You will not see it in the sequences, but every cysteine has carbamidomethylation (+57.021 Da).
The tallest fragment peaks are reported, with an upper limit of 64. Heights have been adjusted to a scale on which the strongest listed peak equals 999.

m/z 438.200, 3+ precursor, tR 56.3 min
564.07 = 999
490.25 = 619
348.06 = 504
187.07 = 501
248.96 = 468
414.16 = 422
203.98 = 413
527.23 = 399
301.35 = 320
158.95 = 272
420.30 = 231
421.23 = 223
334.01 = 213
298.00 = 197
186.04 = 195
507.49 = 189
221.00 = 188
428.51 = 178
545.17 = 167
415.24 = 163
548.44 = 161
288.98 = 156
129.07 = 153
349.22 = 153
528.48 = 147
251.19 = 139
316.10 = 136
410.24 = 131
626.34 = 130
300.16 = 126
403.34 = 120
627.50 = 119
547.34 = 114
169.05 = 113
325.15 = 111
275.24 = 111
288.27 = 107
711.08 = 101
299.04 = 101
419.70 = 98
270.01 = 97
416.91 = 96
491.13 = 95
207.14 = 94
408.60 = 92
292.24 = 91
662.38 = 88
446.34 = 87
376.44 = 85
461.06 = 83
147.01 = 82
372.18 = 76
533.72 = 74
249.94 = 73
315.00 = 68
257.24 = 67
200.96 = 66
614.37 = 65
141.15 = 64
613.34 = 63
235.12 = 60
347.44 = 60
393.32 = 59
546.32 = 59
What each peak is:
416.91: y7^2
490.25: y8^2
564.07: y9^2
187.07: b2
334.01: b3
169.05: b2-H2O
316.10: b3-H2O
Top hit: DAFFDDPKSDR
Confidence in the match: high
Formula: C57H81N15O21
Monoisotopic mass: 1311.5731 Da
Source protein: Glutamate/aspartate import ATP-binding protein GltL (gltL, P0AAG4)
Position in protein: 221-231
Observed mass: 1311.578 Da
Order not fixed by the main ion series: D1-A2, D5-R11

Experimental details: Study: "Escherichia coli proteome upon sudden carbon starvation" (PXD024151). Taxon: Escherichia coli. Peptides were generated by digestion with trypsin. Measured on LTQ Orbitrap Elite (CID). Fragment masses are of low resolution, good to about 0.5 m/z.